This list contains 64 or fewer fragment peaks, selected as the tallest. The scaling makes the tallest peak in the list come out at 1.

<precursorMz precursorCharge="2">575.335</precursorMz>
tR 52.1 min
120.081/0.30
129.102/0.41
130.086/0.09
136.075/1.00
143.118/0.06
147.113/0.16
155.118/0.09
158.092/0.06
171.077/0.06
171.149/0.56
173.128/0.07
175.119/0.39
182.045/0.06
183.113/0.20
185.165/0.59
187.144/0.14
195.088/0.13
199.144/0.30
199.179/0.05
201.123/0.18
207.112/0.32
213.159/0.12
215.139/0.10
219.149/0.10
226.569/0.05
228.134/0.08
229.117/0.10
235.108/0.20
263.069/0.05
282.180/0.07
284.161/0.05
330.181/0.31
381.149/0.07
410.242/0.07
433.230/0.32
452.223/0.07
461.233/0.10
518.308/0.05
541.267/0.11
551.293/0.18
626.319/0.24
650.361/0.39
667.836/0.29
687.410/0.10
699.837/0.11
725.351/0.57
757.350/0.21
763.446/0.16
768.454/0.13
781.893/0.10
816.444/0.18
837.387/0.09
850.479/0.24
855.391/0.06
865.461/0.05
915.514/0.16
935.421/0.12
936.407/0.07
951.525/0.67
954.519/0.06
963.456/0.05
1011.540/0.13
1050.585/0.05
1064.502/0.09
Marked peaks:
- y1 +R, 175.119
- y3 +NY, 452.223
- y4 +V, 551.293
- y5 +V, 650.361
- y6 +I, 763.446
- y7 +S, 850.479
- y8 +T, 951.525
- y9 +V, 1050.585
- b2 +VV, 199.144
- y1-NH3, 158.092
- b3-H2O, 282.180
- a2, 171.149
- immonium Y, 136.075
Plausible peptides: {"VVTSIVVNYR": "99%"}
Modified residues: none
Molecular formula: C52H88N14O15
Calculated monoisotopic mass: 1148.6554 Da
Bond coverage: 8 of 9
Taxon: Fervidobacterium pennivorans
Peptide ends: one end was not made by the enzyme

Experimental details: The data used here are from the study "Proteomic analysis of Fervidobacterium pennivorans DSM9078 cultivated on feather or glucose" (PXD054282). organism=Fervidobacterium pennivorans DSM 9078. Sample conditions: strain: DSM 9078; genome: CP003260. The sample was digested using trypsin. Instrument for these spectra: Orbitrap Exploris 480.